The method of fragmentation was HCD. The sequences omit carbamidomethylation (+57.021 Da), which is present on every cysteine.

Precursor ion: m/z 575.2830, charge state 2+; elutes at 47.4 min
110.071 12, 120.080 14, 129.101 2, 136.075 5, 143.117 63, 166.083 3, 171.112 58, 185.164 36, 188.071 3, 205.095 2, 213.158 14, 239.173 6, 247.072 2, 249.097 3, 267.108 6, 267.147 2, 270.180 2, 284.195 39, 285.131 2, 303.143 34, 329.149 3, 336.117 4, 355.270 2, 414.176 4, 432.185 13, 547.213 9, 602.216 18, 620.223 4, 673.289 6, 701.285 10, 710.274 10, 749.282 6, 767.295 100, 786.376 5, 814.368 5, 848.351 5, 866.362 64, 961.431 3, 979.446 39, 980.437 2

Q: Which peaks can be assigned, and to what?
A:
166.083: y1+ +F
303.143: y2+ +H
432.185: y3+ +E
547.213: y4+ +D
710.274: y5+ +Y
767.295: y6+ +G
866.362: y7+ +V
979.446: y8+ +L
171.112: b2+ +AV
284.195: b3+ +L
285.131: y2-H2O+
414.176: y3-H2O+
749.282: y6-H2O+
848.351: y7-H2O+
961.431: y8-H2O+
143.117: a2+
185.164: internal VL-CO
213.158: internal VL
249.097: internal EH-H2O
267.108: internal EH
270.180: internal LVG
336.117: internal GYD
110.071: immonium H
120.080: immonium F
136.075: immonium Y

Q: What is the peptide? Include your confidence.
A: {"AVLVGYDEHF": "near certain"}